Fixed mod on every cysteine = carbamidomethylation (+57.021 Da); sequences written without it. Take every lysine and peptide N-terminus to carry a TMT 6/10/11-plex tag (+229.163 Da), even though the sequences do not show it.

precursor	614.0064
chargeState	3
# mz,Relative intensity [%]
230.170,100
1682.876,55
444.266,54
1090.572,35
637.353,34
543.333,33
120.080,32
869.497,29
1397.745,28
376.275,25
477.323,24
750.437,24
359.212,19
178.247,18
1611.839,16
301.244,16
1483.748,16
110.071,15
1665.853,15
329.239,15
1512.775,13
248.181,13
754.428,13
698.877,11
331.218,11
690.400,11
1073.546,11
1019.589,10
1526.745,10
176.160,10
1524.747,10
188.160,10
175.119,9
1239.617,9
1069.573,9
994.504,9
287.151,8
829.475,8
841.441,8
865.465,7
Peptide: VDVFREDLCTK
Conf.: 99%
Calculated mass: 1838.9966 Da | Mass error: +0.4 ppm | Matched intensity: 56% | Bond coverage: 10 of 10 | Taxon: Homo sapiens | Precursor neutral mass: 1838.997 Da
Annotation: 376.28 [y1], 477.32 [y2], 637.35 [y3], 750.44 [y4], 865.47 [y5], 994.50 [y6], 698.88 [y9 2+], 329.24 [b1], 444.27 [b2], 543.33 [b3], 690.40 [b4], 1090.57 [b7], 829.48 [b5-NH3], 1073.55 [b7-NH3], 301.24 [a1], 120.08 [immonium F], 230.17 [cleaved tag]

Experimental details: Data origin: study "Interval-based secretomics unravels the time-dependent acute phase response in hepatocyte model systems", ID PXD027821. The sample material stems from Homo sapiens. Recorded for this sample: material: secretome (cell culture supernatant). Digestion: trypsin. The mass spectrometer was Q Exactive.